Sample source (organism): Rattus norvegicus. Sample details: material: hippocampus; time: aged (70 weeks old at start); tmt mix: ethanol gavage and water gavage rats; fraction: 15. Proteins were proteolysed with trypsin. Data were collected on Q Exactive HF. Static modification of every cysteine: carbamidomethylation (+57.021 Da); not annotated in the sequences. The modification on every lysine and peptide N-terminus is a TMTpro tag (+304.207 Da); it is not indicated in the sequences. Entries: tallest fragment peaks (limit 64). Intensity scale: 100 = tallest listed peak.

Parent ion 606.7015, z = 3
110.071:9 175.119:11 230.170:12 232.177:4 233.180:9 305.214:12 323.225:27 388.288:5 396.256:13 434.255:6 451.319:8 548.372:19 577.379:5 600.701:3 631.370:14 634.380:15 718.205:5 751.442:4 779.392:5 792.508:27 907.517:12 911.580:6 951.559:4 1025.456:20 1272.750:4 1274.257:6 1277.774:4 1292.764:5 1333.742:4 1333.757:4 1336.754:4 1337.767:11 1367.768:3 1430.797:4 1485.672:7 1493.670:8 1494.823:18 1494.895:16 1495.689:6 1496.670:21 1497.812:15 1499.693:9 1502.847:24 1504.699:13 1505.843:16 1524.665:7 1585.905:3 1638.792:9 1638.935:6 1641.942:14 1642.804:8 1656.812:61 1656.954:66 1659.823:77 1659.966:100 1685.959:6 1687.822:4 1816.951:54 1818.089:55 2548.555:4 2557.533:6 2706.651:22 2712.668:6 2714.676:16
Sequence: KSSPGTSNK (confidence 0.90)
Calculated mass: 1817.0828 Da
Error: -0.1 ppm
Explained intensity: 12%
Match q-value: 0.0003
Source protein: Ras GTPase-activating protein 1 (Rasa1, P50904)
Residues: 571-579
Organism: Rattus norvegicus
Measured neutral mass: 1817.083 Da
Order not shown by the fragments: K1-S3, P4-N8
Fragment matches:
* 305.214 = whole tag
* 451.319 = y1
* 600.701 = precursor-H2O 3+
* 634.380 = y3-H2O
* 907.517 = y6
* 911.580 = b3
* 1367.768 = b8
* 1818.089 = precursor